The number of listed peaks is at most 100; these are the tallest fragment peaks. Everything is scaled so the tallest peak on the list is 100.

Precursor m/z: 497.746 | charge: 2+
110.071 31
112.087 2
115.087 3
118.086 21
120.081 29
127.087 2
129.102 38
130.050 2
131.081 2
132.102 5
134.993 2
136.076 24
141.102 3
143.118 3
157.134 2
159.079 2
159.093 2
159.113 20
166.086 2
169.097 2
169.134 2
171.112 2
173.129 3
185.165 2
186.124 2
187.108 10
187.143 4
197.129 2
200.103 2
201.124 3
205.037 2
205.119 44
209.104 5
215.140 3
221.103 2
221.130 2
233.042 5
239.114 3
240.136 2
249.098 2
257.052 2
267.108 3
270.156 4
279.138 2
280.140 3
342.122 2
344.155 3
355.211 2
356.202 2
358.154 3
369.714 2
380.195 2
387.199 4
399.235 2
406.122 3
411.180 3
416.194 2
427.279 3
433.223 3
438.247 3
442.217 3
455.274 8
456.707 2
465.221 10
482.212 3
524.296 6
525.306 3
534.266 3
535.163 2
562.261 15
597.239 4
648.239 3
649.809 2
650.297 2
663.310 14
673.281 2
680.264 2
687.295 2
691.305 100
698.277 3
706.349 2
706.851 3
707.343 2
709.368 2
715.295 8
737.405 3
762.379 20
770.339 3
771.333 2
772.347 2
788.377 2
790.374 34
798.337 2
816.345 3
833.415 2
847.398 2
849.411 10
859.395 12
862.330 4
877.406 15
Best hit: [Acetyl]-ARYEEVSV
Estimated confidence: 99%
Other candidates: none
Modifications: acetylation on the N-terminus; Theoretical neutral mass: 993.4767 Da; Matched intensity: 49%; Backbone bonds with an ion: 6 of 7; Observed mass: 993.477 Da; Order not shown by the fragments: A1-R2
Explained peaks: 691.31 b5 | 205.12 y2 | 790.37 b6 | 136.08 imm. Y | 118.09 y1 | 762.38 a6 | 562.26 b4 | 877.41 b7 | 663.31 a5 | 859.40 b7-H2O | 849.41 a7 | 187.11 y2-H2O | 270.16 b2 | 433.22 b3 | 534.27 a4 | 416.19 b3-NH3 | 112.09 imm. R-NH3

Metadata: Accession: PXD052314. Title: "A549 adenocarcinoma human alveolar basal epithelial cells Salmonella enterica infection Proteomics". The study covers Escherichia coli and Homo sapiens. The sample: strain: A549; material: cells. The peptides went into the measurement without being digested by a protease. The fragmentation method was HCD, and the measurements were made on Orbitrap Exploris 480.